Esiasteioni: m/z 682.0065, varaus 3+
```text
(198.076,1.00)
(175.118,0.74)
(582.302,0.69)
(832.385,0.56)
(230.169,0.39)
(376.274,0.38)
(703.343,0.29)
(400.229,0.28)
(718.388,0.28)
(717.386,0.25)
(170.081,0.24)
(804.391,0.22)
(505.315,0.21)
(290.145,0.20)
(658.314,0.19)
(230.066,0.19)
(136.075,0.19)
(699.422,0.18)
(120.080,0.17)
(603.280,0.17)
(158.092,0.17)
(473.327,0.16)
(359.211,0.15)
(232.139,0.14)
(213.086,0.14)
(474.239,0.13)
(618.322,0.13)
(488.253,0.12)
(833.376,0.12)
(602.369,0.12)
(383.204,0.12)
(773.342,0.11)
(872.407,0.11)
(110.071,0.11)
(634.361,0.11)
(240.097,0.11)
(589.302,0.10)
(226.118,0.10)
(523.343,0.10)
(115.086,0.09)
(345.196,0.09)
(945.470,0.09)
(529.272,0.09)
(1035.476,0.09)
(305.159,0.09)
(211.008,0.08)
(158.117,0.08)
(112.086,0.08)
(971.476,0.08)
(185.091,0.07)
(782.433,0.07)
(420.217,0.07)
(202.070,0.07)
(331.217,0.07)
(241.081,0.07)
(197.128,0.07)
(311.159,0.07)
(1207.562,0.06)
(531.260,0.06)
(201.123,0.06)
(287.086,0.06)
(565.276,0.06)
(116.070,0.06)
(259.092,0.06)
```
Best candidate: [+229.1629]-EETNEIQVVN[+0.9840]EEPQR
Confidence: 99%
Precursor error: +0.8 ppm
Explained intensity: 36%
Bond coverage: 13 of 14
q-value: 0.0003
Source protein: Golgi membrane protein 1 (GOLM1, Q8NBJ4)
Taxon: Homo sapiens
Precursor neutral mass: 2042.998 Da
Assignments:
| m/z | ion |
|---|---|
| 112.086 | R-NH3 immonium |
| 158.092 | y1-NH3 |
| 175.118 | y1 |
| 230.169 | intact tag |
| 331.217 | a1 |
| 359.211 | b1 |
| 383.204 | y3-NH3 |
| 400.229 | y3 |
| 488.253 | b2 |
| 529.272 | y4 |
| 589.302 | b3 |
| 658.314 | y5 |
| 703.343 | b4 |
| 773.342 | y6 |
| 804.391 | a5 |
| 832.385 | b5 |
| 872.407 | y7 |
| 945.470 | b6 |
| 971.476 | y8 |

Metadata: Origin (species): Homo sapiens. The sample: strain: KKU-055; material: biliary tract cancer cells; extract: whole proteome. The sample was digested using trypsin. Data were collected on Q Exactive.